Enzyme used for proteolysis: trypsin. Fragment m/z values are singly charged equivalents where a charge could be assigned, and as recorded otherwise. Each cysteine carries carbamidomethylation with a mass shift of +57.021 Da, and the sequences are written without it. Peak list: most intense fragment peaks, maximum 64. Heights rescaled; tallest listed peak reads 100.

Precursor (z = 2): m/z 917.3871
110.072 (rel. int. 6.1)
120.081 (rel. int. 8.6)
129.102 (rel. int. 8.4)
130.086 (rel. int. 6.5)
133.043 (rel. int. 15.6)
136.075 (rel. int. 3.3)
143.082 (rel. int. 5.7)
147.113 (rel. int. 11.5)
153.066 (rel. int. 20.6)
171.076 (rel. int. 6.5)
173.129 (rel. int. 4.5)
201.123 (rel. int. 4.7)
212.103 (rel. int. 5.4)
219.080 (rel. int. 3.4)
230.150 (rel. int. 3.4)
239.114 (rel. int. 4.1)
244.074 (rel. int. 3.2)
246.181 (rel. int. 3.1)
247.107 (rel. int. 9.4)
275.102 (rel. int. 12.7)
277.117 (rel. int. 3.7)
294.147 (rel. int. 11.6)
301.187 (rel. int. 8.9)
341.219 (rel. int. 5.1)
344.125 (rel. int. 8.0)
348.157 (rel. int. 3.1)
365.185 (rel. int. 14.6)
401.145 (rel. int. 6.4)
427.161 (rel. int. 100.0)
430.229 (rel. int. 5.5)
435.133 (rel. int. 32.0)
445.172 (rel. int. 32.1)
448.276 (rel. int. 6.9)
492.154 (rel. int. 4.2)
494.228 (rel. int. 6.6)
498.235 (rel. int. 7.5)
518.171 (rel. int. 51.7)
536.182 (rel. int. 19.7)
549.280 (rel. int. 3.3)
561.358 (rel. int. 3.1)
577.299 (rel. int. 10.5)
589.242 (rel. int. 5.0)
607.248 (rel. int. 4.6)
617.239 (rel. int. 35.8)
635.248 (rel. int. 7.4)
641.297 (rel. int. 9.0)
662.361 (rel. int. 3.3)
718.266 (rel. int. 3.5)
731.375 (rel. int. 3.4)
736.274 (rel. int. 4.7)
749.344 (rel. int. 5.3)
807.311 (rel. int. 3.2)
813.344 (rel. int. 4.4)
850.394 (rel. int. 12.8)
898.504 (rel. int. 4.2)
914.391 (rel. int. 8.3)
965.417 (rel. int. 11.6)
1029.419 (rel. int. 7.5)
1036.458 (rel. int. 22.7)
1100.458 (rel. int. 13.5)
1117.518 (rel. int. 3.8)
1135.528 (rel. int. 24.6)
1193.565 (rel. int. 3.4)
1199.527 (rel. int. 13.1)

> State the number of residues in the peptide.
Residues: 16.

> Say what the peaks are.
y_1 +K at 147.113; y_2 +M[+15.9949] at 294.147; y_3 +A at 365.185; y_4 +E at 494.228; y_5 +F at 641.297; y_7 +GD at 813.344; y_8 +T at 914.391; y_9 +D at 1029.419; y_10 +A at 1100.458; y_11 +V at 1199.527; b_2 +[-17.0265]-QY at 275.102; b_3 +C at 435.133; b_4 +T at 536.182; b_5 +V at 635.248; y_1-H2O at 129.102; y_1-NH3 at 130.086; y_2-CH4SO at 230.150; y_3-CH4SO at 301.187; y_3-NH3 at 348.157; y_4-CH4SO at 430.229; y_5-CH4SO at 577.299; y_7-CH4SO at 749.344; y_8-CH4SO at 850.394; y_9-CH4SO at 965.417; y_10-CH4SO at 1036.458; y_11-CH4SO at 1135.528; b_4-H2O at 518.171; b_5-H2O at 617.239; a_2 at 247.107; int TV-CO at 173.129; int TV at 201.123; int AM[+15.9949] at 219.080; int FE at 277.117; Imm-F at 120.081; Imm-C(cam) at 133.043; Imm-Y at 136.075

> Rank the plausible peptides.
[-17.0265]-QYCTVVADTGDFEAM[+15.9949]K
Confidence: 99%

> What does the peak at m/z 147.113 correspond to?
It is y_1 at m/z 147.113: the last residue (K), charge 1+.

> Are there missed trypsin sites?
Count: 0.

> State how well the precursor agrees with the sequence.
The calculated m/z equals 917.3871; accordingly, the error equals 0.0 ppm.